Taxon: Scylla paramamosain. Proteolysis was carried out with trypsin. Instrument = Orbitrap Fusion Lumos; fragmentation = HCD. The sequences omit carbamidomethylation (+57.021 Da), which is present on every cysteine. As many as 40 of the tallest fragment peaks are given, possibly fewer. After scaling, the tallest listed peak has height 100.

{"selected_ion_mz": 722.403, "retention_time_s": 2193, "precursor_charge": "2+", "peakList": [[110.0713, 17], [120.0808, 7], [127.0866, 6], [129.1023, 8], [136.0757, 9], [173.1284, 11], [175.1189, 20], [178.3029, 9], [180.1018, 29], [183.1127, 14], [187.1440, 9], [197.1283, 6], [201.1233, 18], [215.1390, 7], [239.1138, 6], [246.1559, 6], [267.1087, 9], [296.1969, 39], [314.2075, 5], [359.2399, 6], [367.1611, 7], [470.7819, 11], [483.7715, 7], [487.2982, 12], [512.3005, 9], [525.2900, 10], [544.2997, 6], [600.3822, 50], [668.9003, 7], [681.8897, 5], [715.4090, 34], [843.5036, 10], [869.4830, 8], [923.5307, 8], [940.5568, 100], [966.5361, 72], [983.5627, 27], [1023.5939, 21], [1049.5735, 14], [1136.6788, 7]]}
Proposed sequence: no peptide assigned
Neutral mass: 1442.791 Da